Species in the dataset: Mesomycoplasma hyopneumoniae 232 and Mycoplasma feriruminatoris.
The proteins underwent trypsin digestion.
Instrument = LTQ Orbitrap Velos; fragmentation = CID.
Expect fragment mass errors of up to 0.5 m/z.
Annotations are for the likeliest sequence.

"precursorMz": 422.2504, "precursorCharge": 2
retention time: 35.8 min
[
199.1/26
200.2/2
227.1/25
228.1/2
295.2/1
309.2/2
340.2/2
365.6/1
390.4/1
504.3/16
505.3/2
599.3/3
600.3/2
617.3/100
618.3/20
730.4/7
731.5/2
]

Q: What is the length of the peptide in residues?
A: The peptide is 7 residues long.

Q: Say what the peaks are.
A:
- 199.1: a2
- 227.1: b2
- 309.2: y5(2+)
- 340.2: b3
- 504.3: y4
- 505.3: y4+i
- 599.3: y5-H2O
- 617.3: y5
- 618.3: y5+i
- 730.4: y6
- 731.5: y6+i

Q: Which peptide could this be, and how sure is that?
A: LLINNEK
Assignment confidence: 0.95

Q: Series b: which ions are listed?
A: b2 and b3.

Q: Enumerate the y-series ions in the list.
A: y4, y5 and y6.

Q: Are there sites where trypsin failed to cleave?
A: The peptide contains none.

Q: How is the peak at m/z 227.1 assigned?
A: m/z 227.1 is identified as b2, representing the first 2 residues (LL), charge 1+.